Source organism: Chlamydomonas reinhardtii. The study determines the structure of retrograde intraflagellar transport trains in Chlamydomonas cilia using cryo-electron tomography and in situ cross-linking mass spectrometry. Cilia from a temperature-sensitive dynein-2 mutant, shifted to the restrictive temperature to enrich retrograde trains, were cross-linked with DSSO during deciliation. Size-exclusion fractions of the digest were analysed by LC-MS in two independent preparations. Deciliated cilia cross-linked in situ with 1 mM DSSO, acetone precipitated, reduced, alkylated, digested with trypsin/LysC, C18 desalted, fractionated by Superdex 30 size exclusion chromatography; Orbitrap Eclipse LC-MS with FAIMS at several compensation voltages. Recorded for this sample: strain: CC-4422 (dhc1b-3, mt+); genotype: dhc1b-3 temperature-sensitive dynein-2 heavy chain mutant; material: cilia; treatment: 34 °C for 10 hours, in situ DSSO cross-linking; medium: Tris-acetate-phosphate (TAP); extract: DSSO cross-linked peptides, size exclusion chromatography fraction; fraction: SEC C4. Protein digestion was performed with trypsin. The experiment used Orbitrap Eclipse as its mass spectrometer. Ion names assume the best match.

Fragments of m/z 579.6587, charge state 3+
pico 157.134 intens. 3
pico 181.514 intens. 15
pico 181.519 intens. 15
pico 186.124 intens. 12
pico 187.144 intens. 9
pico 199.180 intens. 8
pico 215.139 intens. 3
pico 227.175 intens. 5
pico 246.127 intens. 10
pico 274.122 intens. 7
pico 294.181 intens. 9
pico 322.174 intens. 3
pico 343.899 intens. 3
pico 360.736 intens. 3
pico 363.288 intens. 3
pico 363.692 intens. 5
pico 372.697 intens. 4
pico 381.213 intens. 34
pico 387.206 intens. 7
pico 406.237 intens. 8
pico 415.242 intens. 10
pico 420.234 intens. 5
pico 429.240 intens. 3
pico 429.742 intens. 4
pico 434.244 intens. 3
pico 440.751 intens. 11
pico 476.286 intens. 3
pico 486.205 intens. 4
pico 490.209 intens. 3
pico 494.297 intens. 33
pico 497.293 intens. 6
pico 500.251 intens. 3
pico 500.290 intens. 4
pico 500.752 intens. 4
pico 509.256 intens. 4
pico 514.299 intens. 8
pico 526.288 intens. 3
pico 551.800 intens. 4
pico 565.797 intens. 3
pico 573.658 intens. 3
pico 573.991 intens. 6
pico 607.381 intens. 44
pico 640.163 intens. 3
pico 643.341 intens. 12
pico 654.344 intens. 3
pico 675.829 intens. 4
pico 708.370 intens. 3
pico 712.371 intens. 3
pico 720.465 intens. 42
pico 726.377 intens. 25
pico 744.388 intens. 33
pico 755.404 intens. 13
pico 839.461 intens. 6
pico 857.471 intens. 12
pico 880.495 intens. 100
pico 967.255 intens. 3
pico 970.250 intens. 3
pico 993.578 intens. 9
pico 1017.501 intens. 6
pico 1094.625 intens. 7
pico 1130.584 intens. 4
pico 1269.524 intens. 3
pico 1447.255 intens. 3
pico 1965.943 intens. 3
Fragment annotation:
mz,ion
294.181,y2
381.213,y3
494.297,y4
607.381,y5
720.465,y6
360.736,y6^2+
880.495,y7
440.751,y7^2+
993.578,y8
497.293,y8^2+
1094.625,y9
186.124,b2
514.299,b5
643.341,b6
322.174,b6^2+
744.388,b7
372.697,b7^2+
857.471,b8
429.240,b8^2+
1017.501,b9
509.256,b9^2+
1130.584,b10
565.797,b10^2+
476.286,y4-H2O
726.377,b7-H2O
363.692,b7-H2O^2+
839.461,b8-H2O
420.234,b8-H2O^2+
500.251,b9-H2O^2+
573.658,precursor-H2O^3+
187.144,internal-TI-CO
199.180,internal-LL-CO
215.139,internal-TI
227.175,internal-LL
246.127,internal-IC[Carbamidomethyl]-CO
274.122,internal-IC[Carbamidomethyl]
387.206,internal-IC[Carbamidomethyl]L
500.290,internal-IC[Carbamidomethyl]LL
500.752,b9-H2O^2+ iso1
573.991,precursor-H2O^3+ iso1
Match: GKQSLETIC[Carbamidomethyl]LLLSFK
Assignment confidence: 0.99
Modifications: carbamidomethylation on C9; Theoretical neutral mass: 1735.9542 Da; Intensity explained: 81%; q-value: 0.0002; Species: Chlamydomonas reinhardtii